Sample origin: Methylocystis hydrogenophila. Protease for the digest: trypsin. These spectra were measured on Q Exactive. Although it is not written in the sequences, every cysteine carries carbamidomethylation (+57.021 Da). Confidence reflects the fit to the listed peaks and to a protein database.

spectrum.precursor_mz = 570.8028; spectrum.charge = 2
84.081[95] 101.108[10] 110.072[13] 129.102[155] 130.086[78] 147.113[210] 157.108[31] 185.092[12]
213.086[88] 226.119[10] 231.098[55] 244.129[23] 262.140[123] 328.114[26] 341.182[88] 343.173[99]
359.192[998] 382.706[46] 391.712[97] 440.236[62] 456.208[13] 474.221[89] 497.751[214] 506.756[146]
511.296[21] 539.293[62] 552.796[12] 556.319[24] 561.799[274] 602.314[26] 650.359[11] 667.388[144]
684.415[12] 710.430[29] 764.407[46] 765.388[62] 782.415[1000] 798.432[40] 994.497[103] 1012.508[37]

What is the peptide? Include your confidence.
#1 RGEPVKDPDK - confident, 99%

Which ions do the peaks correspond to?
147.113	y1
262.140	y2
359.192	y3
474.221	y4
602.314	y5
798.432	y7
343.173	b3
539.293	b5
667.388	b6
782.415	b7
391.712	b7(2+)
440.236	b8(2+)
994.497	b9
497.751	b9(2+)
129.102	y1-H2O
130.086	y1-NH3
244.129	y2-H2O
341.182	y3-H2O
456.208	y4-H2O
650.359	b6-NH3
764.407	b7-H2O
765.388	b7-NH3
382.706	b7-H2O(2+)
511.296	a5
561.799	prec-H2O(2+)
185.092	internal DP-CO
213.086	internal DP
328.114	internal DPD
84.081	immonium K-NH3
101.108	immonium K